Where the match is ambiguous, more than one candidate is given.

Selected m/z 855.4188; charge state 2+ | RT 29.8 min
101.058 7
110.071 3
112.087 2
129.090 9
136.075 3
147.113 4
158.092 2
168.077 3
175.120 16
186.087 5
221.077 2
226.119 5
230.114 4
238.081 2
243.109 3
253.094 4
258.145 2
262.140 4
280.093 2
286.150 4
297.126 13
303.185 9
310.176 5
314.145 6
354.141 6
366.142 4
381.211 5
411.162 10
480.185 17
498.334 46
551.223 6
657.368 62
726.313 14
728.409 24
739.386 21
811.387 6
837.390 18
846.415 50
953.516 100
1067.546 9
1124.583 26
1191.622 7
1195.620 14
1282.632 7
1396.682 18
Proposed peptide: QGQGGSAGNPQAPSAVQR
Match confidence: very strong
PTMs: none
Calculated monoisotopic mass: 1708.8241 Da
Precursor error: -0.6 ppm
Share of listed intensity explained: 63%
Bond coverage: 10 of 17
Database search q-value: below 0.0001
Organism: Gallus gallus
Ion assignments: 175.120 [y1+]; 657.368 [y6+]; 728.409 [y7+]; 953.516 [y9+]; 1067.546 [y10+]; 1124.583 [y11+]; 1195.620 [y12+]; 1282.632 [y13+]; 1396.682 [y15+]; 186.087 [b2+]; 314.145 [b3+]; 168.077 [b2-H2O+]; 354.141 [b4-NH3+]; 411.162 [b5-NH3+]; 158.092 [a2+]; 286.150 [a3+]; 846.415 [parent-H2O++]; 226.119 [int(PQ)]; 243.109 [int(GQG)]; 258.145 [int(SAV)]; 112.087 [Imm-R-NH3]

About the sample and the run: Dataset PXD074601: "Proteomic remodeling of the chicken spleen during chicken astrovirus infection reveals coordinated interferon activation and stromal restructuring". Sample from Gallus gallus. Recorded for this sample: strain: specific-pathogen-free White Leghorn; material: spleen; time: 4 days post-infection. Peptides were produced with trypsin as the protease. What were the spectra measured on? Q Exactive.